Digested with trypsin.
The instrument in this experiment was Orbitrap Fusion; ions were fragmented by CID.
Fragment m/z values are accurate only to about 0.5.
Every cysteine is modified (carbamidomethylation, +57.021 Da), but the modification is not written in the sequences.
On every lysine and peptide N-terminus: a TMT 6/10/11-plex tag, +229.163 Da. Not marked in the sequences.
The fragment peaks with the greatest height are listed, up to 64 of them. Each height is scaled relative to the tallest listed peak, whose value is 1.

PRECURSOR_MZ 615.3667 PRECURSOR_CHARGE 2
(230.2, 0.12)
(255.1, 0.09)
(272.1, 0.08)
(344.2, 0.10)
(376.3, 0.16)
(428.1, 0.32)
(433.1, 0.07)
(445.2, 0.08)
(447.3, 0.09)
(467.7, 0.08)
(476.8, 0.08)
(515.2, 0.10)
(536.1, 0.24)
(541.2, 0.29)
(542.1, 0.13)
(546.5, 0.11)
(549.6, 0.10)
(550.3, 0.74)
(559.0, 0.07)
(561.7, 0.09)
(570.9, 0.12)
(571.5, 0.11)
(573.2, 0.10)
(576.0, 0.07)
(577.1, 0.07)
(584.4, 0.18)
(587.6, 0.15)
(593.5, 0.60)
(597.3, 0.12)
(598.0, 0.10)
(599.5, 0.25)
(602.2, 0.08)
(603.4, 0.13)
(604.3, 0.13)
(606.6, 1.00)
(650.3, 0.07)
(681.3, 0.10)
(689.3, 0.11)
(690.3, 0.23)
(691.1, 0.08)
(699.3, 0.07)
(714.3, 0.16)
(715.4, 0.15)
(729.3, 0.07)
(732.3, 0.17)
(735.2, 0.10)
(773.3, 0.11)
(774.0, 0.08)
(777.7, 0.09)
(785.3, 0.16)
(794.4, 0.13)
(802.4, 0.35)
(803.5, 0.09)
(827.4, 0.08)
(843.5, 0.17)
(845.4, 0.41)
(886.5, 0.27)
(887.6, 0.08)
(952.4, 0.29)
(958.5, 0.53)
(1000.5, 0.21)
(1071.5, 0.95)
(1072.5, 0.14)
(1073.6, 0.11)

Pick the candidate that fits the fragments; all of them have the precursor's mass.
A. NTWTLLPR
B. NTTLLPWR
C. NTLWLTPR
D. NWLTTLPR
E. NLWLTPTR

Candidate A. Matched b and y ions per candidate: 9 for A, 6 for B, 6 for C, 6 for D and 4 for E.

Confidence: confident
Peak annotations: 255.1: y2-NH3 | 272.1: y2 | 344.2: b1 | 428.1: b2-NH3 | 445.2: b2 | 599.5: y5 | 603.4: a3 | 606.6: precursor-H2O++ | 714.3: b4-H2O | 732.3: b4 | 827.4: b5-H2O | 845.4: b5 | 886.5: y7 | 887.6: y7 M+1 | 958.5: b6